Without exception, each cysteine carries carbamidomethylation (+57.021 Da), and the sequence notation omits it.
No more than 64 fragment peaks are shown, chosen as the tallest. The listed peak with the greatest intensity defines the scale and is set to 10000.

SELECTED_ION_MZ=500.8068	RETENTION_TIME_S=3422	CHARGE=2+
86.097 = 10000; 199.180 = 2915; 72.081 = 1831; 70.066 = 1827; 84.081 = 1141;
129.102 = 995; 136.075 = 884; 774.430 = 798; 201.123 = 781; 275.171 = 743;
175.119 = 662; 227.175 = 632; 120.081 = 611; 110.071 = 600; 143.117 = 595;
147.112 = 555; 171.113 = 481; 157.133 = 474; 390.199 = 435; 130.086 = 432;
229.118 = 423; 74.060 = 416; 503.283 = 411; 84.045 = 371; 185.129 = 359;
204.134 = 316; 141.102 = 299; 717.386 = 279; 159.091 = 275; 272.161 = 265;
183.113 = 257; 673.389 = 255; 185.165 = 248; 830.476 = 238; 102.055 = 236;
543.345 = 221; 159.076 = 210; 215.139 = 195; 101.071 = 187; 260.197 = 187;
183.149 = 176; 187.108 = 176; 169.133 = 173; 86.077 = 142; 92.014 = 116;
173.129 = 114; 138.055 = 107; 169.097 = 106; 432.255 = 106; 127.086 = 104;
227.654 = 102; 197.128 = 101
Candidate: LITGILDAGK
Posterior probability: 99%
Close rivals: n/a
Mods: none
Molecular formula: C45H81N11O14
Matched intensity: 67%
Cleavages seen: 7 of 9
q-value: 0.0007
Protein's organism: Phaeocystis antarctica
Measured neutral mass: 999.599 Da
Assignments:
86.097 → imm. L/I
199.180 → a2
84.081 → imm. K-NH3
129.102 → y1-H2O
774.430 → y8
201.123 → int LD-CO
275.171 → y3
227.175 → b2
143.117 → int GI-CO
147.112 → y1
171.113 → int GI
390.199 → y4
130.086 → y1-NH3
229.118 → int LD
74.060 → imm. T
503.283 → y5
204.134 → y2
272.161 → int ITG
673.389 → y7
159.076 → int TG
215.139 → int IT
187.108 → y2-NH3
197.128 → int IT-H2O

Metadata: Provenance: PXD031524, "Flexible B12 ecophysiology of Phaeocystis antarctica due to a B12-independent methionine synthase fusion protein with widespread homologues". Taxonomy: Phaeocystis antarctica. enzyme=trypsin. Instrument: Q Exactive.